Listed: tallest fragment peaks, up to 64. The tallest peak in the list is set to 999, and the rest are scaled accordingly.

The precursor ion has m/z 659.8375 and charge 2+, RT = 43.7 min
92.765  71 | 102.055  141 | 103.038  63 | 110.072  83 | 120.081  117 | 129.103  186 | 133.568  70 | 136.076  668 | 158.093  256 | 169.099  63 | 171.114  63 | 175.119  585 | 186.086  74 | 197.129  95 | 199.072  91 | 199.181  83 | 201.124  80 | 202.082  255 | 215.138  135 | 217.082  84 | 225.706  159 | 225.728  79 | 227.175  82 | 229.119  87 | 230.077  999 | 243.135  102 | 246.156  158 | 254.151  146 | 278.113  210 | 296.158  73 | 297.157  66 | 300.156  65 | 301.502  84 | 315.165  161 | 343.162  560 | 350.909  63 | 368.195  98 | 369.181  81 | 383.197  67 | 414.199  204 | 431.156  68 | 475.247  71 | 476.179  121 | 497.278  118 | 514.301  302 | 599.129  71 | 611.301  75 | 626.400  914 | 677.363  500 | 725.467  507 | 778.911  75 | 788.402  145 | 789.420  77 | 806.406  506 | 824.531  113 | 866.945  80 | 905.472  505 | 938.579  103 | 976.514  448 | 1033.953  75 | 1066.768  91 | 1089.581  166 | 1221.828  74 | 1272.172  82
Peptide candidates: {"[Carbamidomethyl]-GDLAVEYPLER": "leaning"}
Neutral mass: 1317.660 Da
Matched peaks:
  230.077 b2
  136.076 imm(Y)
  175.119 y1
  343.162 b3
  806.406 y6
  905.472 y7
  677.363 y5
  976.514 y8
  514.301 y4
  158.093 y1-NH3
  202.082 a2
  414.199 b4
  315.165 a3
  788.402 y6-H2O
  102.055 imm(E)
  215.138 int. LE-CO
  497.278 y4-NH3
  243.135 int. LE
  229.119 int. DL
  201.124 int. DL-CO
  300.156 int. DLA
  171.114 int. AV

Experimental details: Material from Streptomyces peucetius subsp. caesius was analysed. enzyme=trypsin. The instrument in this experiment was Q Exactive HF; ions were fragmented by HCD.